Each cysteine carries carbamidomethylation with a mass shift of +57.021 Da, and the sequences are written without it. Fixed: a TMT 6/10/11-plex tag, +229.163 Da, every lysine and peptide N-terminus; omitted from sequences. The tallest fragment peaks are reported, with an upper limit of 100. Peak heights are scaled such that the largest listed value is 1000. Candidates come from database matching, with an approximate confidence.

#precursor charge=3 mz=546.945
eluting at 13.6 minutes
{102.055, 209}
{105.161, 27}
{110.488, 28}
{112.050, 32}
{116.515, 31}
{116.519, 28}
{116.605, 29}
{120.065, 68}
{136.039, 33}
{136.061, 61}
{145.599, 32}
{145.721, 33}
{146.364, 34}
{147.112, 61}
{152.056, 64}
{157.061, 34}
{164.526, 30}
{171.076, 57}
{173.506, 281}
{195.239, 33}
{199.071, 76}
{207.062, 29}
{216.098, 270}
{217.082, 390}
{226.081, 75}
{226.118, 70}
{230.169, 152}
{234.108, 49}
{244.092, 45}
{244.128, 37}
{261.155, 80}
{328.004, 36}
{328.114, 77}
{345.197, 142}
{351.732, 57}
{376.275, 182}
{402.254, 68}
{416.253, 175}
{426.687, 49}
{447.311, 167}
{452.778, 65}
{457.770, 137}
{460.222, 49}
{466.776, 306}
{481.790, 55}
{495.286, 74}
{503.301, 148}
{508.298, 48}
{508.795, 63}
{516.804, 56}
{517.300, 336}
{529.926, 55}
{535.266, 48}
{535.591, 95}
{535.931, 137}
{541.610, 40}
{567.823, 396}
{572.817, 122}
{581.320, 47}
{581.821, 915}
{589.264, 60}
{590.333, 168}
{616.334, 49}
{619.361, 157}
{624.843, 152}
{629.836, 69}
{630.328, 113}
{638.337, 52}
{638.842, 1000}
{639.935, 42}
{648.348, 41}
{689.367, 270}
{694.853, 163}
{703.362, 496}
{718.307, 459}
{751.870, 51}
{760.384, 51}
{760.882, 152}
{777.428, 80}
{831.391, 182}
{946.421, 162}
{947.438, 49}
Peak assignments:
y1 +T 120.065
y2 +N 234.108
b1 +D 345.197
b2 2+ +K 351.732
b3 2+ +E 416.253
b4 2+ +T 466.776
b5 2+ +T 517.300
b6 2+ +E 581.821
b7 2+ +N 638.842
b8 2+ +E 703.362
b9 2+ +N 760.384
y1-H2O 102.055
y2-H2O 216.098
y2-NH3 217.082
b4-H2O 2+ 457.770
b5-H2O 2+ 508.298
b6-H2O 2+ 572.817
b7-H2O 2+ 629.836
b7-NH3 2+ 630.328
b8-NH3 2+ 694.853
b9-NH3 2+ 751.870
internal EN-H2O 226.081
internal EN 244.092
tag ion 230.169
Assignment: DKETTENENT - 99%
Mods: only the fixed ones | Protein: Secretogranin-1 (CHGB, P05060) | Location: 70-79 | Taxon: Homo sapiens | Observed mass: 1637.813 Da | Termini: one end was not made by the enzyme | Residues whose order the peaks leave open: none

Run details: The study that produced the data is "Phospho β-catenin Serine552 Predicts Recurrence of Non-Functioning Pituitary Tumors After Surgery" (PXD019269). Sample organism: Homo sapiens. SDS lysis of frozen tumour tissue, pooling per subgroup, trypsin digestion, TMT 4-plex labelling, basic pH RP fractionation into 12 fractions, TiO2 phosphopeptide enrichment; nanoLC-MS/MS on Orbitrap Fusion/Velos, HCD, data-dependent. Conditions of this sample: material: pituitary tumour tissue; clinical group: non-functioning pituitary tumour; extract: TiO2 phosphopeptide enrichment; tmt channels: non-invasive/non-recurrent (126), invasive (127, 129), recurrent (130); fraction: bRPLC fraction 10. Peptides were produced with trypsin as the protease. Peptides were fragmented with HCD.